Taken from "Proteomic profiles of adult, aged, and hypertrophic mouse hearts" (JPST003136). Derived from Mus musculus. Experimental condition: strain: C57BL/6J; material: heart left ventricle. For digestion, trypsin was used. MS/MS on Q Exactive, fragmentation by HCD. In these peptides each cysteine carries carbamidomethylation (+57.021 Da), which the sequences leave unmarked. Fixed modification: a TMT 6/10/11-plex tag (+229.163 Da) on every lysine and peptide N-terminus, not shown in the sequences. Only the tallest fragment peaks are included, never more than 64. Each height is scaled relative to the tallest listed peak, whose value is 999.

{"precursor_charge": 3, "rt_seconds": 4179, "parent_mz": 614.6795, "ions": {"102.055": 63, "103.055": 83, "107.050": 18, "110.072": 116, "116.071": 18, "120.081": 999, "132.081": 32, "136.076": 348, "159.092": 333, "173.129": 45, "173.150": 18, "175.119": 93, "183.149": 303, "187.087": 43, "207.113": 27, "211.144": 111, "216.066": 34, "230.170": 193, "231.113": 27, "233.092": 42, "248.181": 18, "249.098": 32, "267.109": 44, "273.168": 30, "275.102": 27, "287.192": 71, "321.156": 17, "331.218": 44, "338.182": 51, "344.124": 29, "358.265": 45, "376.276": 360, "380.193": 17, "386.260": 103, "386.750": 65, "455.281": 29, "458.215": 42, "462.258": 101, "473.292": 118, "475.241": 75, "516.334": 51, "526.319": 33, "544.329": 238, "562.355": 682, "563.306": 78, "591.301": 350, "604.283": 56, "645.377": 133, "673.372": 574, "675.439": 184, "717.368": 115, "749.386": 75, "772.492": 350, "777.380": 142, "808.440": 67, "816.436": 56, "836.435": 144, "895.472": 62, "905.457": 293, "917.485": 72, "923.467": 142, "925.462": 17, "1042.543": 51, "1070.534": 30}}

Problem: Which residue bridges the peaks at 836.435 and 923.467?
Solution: The observed gap, 87.032, agrees with the residue mass of serine (S), 87.032.

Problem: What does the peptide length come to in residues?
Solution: It has 12 residues.

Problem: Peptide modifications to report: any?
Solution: Modifications to report: none.

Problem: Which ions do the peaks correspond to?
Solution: 376.276 -> y1, 562.355 -> y2, 675.439 -> y3, 772.492 -> y4, 386.750 -> y4²⁺, 287.192 -> b1, 386.260 -> b2, 473.292 -> b3, 544.329 -> b4, 673.372 -> b5, 836.435 -> b6, 923.467 -> b7, 1070.534 -> b8, 273.168 -> y2-NH3²⁺, 455.281 -> b3-H2O, 526.319 -> b4-H2O, 905.457 -> b7-H2O, 358.265 -> a2, 516.334 -> a4, 645.377 -> a5, 808.440 -> a6, 895.472 -> a7, 1042.543 -> a8, 183.149 -> int PL-CO, 211.144 -> int PL, 102.055 -> immonium E, 120.081 -> immonium F, 136.076 -> immonium Y, 159.092 -> immonium W, 230.170 -> cleaved tag

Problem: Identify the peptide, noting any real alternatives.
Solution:
1. GVSAEYSFPLWK (99%)
Likely also present: TMEWFTVLEHYR, charge 3, m/z 614.31; its peaks: 175.119 -> y1, 338.182 -> y2, 462.258 -> b2, 475.241 -> y3, 591.301 -> b3, 604.283 -> y4, 717.368 -> y5, 777.380 -> b4, 816.436 -> y6, 917.485 -> y7